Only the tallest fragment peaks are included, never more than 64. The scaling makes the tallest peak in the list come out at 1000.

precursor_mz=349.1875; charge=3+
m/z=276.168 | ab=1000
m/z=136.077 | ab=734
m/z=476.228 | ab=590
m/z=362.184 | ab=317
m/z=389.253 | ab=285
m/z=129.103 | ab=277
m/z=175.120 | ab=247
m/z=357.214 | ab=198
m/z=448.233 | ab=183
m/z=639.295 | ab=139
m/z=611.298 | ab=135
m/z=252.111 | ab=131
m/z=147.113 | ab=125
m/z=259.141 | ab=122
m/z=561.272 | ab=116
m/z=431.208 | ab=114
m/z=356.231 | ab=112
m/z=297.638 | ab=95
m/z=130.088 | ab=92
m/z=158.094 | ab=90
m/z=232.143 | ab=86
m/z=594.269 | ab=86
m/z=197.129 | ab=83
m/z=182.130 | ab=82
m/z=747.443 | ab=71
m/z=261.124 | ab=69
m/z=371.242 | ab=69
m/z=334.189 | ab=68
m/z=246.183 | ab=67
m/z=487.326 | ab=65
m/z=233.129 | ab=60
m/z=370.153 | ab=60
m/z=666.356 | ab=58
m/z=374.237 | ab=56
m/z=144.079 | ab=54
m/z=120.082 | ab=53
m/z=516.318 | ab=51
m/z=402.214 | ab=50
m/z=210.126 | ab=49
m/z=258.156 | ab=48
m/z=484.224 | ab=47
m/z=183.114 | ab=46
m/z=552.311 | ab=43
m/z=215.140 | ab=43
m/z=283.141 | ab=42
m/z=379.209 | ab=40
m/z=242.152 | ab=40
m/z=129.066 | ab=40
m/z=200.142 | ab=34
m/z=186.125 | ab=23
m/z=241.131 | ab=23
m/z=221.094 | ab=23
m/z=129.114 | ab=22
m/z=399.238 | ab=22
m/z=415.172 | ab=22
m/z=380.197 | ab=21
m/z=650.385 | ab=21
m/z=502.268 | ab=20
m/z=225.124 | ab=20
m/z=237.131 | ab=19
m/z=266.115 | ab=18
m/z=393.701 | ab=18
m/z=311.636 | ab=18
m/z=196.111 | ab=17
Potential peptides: {"EIHNYLTR": 0.99}
Modifications: none
Chemical formula: C46H72N14O14
Precursor error: +5.2 ppm
Bonds covered: 5 of 7
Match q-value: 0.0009
Order not fixed by the main ion series: E1-I2, N4-Y5
Fragment ions: R immonium (129.114), Y immonium (136.077), y(1)-17 (158.094), y(1) (175.120), y(3)-18(2+) (186.125), a(2) (215.140), b(2)-18 (225.124), int. HN (252.111), y(2)-18 (258.156), y(2)-17 (259.141), y(2) (276.168), b(3)-18 (362.184), y(3)-18 (371.242), b(3) (380.197), y(3) (389.253), y(6)-17(2+) (393.701), y(6)(2+) (402.214), int. HNY (415.172), b(4)-18 (476.228), b(5)-18 (639.295), y(5) (666.356)

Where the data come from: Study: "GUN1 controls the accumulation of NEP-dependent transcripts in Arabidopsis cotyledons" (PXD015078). Sample source (organism): Arabidopsis thaliana. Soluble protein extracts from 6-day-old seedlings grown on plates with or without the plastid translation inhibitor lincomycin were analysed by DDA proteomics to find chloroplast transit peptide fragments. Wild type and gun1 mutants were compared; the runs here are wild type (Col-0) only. Sample conditions: strain: Col-0; genotype: wild type; material: seedlings (cotyledons); treatment: lincomycin; time: 6 days after sowing; extract: soluble protein fraction. Protein digestion was performed with trypsin. The mass spectrometer used for acquisition was Q Exactive.